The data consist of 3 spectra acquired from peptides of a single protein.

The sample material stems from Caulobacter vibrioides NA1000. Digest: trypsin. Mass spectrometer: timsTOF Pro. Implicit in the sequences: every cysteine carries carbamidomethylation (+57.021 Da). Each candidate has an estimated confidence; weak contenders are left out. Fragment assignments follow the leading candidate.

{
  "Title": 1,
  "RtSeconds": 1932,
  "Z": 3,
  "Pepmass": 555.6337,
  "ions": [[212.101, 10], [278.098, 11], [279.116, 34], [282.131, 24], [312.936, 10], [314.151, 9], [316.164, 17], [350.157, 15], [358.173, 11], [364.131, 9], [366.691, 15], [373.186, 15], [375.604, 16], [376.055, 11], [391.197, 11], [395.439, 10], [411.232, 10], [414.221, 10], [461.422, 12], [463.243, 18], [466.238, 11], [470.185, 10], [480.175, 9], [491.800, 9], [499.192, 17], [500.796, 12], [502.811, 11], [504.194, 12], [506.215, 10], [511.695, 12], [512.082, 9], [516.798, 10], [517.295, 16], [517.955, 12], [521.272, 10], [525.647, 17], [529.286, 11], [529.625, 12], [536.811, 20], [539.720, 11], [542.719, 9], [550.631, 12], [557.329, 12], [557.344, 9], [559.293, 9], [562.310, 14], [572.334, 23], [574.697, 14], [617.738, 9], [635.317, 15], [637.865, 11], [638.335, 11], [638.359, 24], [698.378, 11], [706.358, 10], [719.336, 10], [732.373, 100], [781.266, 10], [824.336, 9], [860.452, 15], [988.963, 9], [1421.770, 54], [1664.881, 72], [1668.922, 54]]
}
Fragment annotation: 521.27 -> y5, 635.32 -> y6 +N, 732.37 -> y7 +P, 366.69 -> y7^2, 860.45 -> y8 +K, 536.81 -> y10^2 +LV, 572.33 -> y11^2 +A, 1421.77 -> y13 +FM, 391.20 -> b3 +DKF, 706.36 -> b6 +MAL, 358.17 -> y7-17^2, 373.19 -> b3-18, 1664.88 -> parent, 411.23 -> int. KPNA
Ranked matches:
  DKFMALVKPNAMATK (almost certain, 99%)

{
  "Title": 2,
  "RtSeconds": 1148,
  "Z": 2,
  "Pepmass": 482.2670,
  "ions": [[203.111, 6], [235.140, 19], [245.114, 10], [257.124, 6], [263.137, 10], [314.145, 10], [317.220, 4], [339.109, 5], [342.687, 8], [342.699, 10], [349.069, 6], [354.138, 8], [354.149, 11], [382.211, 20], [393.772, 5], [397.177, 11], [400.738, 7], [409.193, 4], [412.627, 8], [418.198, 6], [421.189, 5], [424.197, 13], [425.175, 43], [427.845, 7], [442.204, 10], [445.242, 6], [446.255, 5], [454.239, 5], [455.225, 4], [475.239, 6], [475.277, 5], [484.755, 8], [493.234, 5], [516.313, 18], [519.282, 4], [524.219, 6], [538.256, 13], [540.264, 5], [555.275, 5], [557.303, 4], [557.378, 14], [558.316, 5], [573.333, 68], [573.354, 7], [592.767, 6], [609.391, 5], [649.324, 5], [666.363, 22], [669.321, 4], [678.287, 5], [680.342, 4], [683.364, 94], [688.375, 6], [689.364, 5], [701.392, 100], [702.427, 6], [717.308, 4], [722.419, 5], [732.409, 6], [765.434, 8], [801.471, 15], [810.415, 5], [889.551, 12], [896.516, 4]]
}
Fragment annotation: 516.31 -> y5, 573.33 -> y6 +G, 701.39 -> y7 +Q, 400.74 -> y8^2 +V, 263.14 -> b2 +YV, 342.69 -> y7-17^2, 257.12 -> int. QGA, 314.15 -> int. GANA
Ranked matches:
  YVQGANALK (almost certain, 98%)

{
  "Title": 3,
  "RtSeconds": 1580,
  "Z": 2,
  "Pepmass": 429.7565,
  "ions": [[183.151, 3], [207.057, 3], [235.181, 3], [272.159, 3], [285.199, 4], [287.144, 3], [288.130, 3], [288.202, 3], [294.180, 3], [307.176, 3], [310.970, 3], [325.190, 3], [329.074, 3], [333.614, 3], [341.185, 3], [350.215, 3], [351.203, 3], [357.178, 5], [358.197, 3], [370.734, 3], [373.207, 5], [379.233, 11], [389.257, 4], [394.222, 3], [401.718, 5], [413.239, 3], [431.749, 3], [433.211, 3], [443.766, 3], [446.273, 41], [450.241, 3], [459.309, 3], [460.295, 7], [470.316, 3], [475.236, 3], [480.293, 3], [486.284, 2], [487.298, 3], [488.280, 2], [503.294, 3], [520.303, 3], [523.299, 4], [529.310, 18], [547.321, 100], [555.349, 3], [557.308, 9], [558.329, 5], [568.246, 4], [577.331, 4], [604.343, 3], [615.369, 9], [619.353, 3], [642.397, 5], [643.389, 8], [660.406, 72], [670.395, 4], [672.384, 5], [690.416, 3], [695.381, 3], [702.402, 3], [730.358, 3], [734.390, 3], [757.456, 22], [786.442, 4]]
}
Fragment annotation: 446.27 -> y4, 547.32 -> y5 +T, 660.41 -> y6 +L, 757.46 -> y7 +P, 379.23 -> y7^2, 413.24 -> b4, 529.31 -> y5-18, 642.40 -> y6-18, 294.18 -> b3-18, 272.16 -> int. LTG, 373.21 -> int. TGLT
Ranked matches:
  TPLTGLTR (almost certain, 99%)

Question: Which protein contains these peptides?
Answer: Methyl-accepting chemotaxis protein (CCNA_02364, A0A0H3CBW6).

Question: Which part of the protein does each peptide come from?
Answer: DKFMALVKPNAMATK (89-103), TPLTGLTR (347-354), YVQGANALK (760-768).

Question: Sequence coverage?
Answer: Coverage 4% (32/781 residues).